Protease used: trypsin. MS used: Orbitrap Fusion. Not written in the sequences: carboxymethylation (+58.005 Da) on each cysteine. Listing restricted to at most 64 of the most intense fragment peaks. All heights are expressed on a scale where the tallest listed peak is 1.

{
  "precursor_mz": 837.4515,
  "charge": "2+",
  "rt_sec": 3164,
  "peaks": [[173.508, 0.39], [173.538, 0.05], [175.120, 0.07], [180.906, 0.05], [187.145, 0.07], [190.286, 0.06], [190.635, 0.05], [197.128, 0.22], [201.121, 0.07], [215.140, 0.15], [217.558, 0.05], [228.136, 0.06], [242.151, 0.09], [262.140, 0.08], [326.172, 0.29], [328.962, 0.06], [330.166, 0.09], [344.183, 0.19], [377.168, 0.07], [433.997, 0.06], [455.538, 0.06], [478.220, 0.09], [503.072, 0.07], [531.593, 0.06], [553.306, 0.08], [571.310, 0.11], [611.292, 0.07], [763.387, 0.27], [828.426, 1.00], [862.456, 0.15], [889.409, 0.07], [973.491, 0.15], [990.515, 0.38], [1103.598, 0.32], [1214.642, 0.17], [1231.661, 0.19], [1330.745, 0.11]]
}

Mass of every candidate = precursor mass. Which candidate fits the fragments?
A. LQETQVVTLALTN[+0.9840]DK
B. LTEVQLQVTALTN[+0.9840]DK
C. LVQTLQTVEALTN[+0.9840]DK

B fits best. Match counts for b and y ions: 4 for A, 11 for B and 3 for C.

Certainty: 98%
Fragment ions: 262.140 [y2 +DK], 377.168 [y3 +N[+0.9840]], 478.220 [y4 +T], 763.387 [y7 +TAL], 862.456 [y8 +V], 990.515 [y9 +Q], 1103.598 [y10 +L], 1231.661 [y11 +Q], 215.140 [b2 +LT], 344.183 [b3 +E], 571.310 [b5 +VQ], 973.491 [y9-17], 1214.642 [y11-17], 197.128 [b2-18], 326.172 [b3-18], 553.306 [b5-18], 187.145 [a2], 228.136 [int VQ], 242.151 [int QL], 330.166 [int TEV]